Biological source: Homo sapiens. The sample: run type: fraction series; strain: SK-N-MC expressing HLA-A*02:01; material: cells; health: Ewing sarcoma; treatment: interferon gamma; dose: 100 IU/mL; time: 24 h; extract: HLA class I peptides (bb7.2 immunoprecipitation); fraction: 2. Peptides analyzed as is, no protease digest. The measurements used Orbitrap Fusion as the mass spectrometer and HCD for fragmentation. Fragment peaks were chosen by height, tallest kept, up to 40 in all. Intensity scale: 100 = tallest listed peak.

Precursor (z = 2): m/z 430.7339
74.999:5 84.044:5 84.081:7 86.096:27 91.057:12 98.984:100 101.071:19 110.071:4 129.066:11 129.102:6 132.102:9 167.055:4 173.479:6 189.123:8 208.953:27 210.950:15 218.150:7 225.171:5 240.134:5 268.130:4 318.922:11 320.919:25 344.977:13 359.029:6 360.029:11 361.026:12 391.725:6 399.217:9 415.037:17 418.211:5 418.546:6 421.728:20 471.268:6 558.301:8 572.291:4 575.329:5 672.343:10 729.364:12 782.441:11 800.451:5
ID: RLGSGSNGL (confidence 99%)
Modifications: none; Chemical formula: C34H61N13O13; Theoretical neutral mass: 859.4512 Da; Error: +2.4 ppm; Cleavages seen: 4 of 8
Peak labels:
132.102,y1
189.123,y2
471.268,b5
558.301,b6
672.343,b7
729.364,b8
421.728,precursor-H2O^2
86.096,imm L/I